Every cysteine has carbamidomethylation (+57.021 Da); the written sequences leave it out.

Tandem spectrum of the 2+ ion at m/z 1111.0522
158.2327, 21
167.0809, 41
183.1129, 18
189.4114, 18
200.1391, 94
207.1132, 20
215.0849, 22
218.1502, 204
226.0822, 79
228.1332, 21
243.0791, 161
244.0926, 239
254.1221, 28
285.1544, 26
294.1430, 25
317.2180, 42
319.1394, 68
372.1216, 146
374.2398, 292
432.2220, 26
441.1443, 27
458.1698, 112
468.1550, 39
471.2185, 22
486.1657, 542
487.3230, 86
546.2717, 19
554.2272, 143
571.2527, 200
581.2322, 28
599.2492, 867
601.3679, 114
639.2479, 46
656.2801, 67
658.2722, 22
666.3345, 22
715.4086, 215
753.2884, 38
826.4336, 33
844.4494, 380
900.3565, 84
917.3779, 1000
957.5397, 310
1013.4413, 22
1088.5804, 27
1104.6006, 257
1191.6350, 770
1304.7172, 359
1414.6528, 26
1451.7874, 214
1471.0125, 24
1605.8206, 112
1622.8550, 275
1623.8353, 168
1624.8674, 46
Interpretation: (pyro)-QMENIGNFLSFIENNLGVAK 99%
Modified residues: cyclisation to pyroglutamate on the N-terminus | Calculated mass: 2220.0885 Da | Mass error: +0.6 ppm | Matched intensity: 91% | Cleavages seen: 16 of 19 | From protein: Calponin-homology (CH) domain-containing protein (NEMVEDRAFT_v1g88915, A7RPB8) | Protein positions: 84-103 | Organism: Nematostella vectensis | Precursor neutral mass: 2220.090 Da | Stretches of unproven order: Q1-M2, G6-N7, A19-K20
Labelled peaks: 917.38: b_8; 599.25: b_5; 1191.64: y_11; 486.17: b_4; 844.45: y_8; 1304.72: y_12; 957.54: y_9; 374.24: y_4; 1622.86: y_15; 1104.60: y_10; 244.09: internal EN; 715.41: y_7; 1451.79: y_13; 218.15: y_2; 571.25: a_5; 243.08: b_2; 372.12: b_3; 601.37: y_6; 458.17: a_4; 1605.82: y_15-17; 200.14: y_2-18; 487.32: y_5; 900.36: b_8-17; 226.08: internal EN-18; 319.14: internal GNF; 639.25: b_6-17; 317.22: y_3; 468.16: b_4-18; 753.29: b_7-17; 826.43: y_8-18; 581.23: b_5-18; 432.22: internal IGNF; 285.15: internal NIG; 215.08: a_2; 471.22: internal IENN; 1013.44: b_9-17; 228.13: internal NI

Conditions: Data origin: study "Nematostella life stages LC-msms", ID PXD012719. Sample organism: Nematostella vectensis. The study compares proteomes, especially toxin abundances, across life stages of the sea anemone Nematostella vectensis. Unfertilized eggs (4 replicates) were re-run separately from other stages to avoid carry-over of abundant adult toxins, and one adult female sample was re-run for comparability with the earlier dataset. Digestion enzyme: trypsin. MS/MS acquired on Q Exactive. Note that fragments of known charge are reported as if singly charged.